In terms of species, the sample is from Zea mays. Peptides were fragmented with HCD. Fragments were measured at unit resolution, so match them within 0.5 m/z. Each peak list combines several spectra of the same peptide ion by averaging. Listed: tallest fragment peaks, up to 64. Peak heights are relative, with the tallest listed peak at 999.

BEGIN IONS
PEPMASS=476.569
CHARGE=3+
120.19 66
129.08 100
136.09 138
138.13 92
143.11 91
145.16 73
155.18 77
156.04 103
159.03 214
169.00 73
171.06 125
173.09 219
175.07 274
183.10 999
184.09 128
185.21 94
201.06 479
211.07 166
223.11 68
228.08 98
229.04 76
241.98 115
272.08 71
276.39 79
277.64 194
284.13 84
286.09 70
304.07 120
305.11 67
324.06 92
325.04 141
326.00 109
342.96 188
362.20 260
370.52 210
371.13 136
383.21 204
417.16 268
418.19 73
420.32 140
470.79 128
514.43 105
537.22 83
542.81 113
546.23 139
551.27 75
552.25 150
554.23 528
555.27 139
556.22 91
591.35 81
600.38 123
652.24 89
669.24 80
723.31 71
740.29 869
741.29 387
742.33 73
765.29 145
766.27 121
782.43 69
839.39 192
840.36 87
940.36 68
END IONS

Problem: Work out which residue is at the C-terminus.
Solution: R, arginine.

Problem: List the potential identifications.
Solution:
1) EVDGSTVWHIER (high)

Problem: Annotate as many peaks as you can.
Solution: y5 at 740.29, y4 at 554.23, a2 at 201.06, y5 13C at 741.29, y1 at 175.07, y3 at 417.16, imm(W) at 159.03, y4^2 at 277.64, y6 at 839.39, b2-H2O at 211.07, y6^2 at 420.32, y4 13C at 555.27, y10^2 at 600.38, y2 at 304.07, y9^2 at 542.81, y8^2 at 514.43, y6 13C at 840.36, y4-NH3 at 537.22, y10-H2O^2 at 591.35, y3 13C at 418.19, y5-NH3 at 723.31, y7 at 940.36

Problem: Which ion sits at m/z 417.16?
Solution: What appears at m/z 417.16 is y3, namely the last 3 residues (IER), charge 1+.